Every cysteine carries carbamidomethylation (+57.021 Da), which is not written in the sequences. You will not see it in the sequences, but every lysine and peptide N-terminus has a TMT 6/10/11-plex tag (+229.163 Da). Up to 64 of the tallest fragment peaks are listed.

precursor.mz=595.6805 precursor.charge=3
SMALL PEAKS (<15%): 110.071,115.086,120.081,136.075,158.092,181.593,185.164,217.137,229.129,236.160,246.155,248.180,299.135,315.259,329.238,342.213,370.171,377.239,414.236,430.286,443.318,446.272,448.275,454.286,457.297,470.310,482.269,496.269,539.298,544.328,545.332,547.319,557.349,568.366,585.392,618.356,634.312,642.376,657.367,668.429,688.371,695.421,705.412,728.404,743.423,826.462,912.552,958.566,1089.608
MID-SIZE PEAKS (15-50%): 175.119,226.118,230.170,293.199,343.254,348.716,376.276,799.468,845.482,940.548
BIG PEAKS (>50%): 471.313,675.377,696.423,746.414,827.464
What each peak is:
b2 471.31
b4 696.42
b5 827.46
y8 746.41
y7 675.38
whole tag 230.17
y9 845.48
internal QP 226.12
y1 175.12
b1 343.25
b6 940.55
a5 799.47
a4 668.43
y5 547.32
y2-NH3 229.13
y9-H2O++ 414.24
y10 958.57
y6 618.36
y4 446.27
a6 912.55
y8-H2O 728.40
y1-NH3 158.09
y2 246.16
a1 315.26
a2 443.32
b2-NH3 454.29
y11 1089.61
b3 568.37
y3-NH3 342.21
y7-H2O 657.37
Sequences that fit:
1. IQPQMLVAGATSIAR: 99%
PTMs: only the fixed ones; Error: +0.9 ppm; Share of listed intensity explained: 75%; Bond coverage: 13 of 14; Cleavage: one end was not made by the enzyme

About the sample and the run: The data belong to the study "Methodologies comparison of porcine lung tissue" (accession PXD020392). Source species: Sus scrofa domesticus. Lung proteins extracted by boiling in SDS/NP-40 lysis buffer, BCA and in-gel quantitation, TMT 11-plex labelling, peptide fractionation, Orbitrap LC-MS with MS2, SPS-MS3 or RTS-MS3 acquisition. Sample details: material: lung tissue; tmt mix: control and hydrogen sulfide inhalation lung samples; fraction: fraction 4. The peptides come from proteins digested with trypsin. The mass spectrometer used was Orbitrap Fusion Lumos, with HCD as the fragmentation method.